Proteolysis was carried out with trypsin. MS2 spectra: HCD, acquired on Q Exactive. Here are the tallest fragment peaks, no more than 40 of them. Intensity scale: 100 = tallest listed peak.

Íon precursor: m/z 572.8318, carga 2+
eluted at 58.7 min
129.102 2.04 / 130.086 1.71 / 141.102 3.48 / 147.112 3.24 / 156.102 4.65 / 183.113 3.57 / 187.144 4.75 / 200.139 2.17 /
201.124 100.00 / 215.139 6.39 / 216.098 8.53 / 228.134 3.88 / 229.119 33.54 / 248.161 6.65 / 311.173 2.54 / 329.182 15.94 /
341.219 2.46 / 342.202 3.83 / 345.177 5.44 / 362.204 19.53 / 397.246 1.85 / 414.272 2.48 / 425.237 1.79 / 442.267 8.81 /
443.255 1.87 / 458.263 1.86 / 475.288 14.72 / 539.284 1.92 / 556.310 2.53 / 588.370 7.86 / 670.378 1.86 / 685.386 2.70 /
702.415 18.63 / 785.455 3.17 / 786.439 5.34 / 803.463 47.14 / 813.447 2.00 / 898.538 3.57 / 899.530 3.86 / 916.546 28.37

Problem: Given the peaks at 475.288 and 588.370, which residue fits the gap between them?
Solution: The residue mass of leucine or isoleucine (L/I) is 113.084, which matches the gap of 113.082.

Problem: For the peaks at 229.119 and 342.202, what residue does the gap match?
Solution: Subtraction gives 113.083, which matches the residue mass of leucine or isoleucine (L/I) (113.084).

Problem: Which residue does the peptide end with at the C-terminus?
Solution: Lysine, written K.

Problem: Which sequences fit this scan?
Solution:
#1 DIITNLLNTK, probability 99%

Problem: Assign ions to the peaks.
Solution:
147.11 → y1
248.16 → y2
362.20 → y3
475.29 → y4
588.37 → y5
702.42 → y6
803.46 → y7
916.55 → y8
229.12 → b2
342.20 → b3
443.26 → b4
670.38 → b6
129.10 → y1-H2O
130.09 → y1-NH3
345.18 → y3-NH3
458.26 → y4-NH3
685.39 → y6-NH3
785.46 → y7-H2O
786.44 → y7-NH3
898.54 → y8-H2O
425.24 → b4-H2O
539.28 → b5-H2O
201.12 → a2
187.14 → int. IT-CO
200.14 → int. NL-CO
215.14 → int. IT
216.10 → int. TN
228.13 → int. NL
311.17 → int. ITN-H2O
329.18 → int. ITN
341.22 → int. NLL
442.27 → int. IITN

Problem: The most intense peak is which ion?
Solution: That peak, m/z 201.124, is a2: the first 2 residues (DI), charge 1+, minus CO.

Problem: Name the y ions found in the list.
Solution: y1, y2, y3, y4, y5, y6, y7 and y8.

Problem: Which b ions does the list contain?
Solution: b2, b3, b4 and b6.

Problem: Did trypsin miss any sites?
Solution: Zero.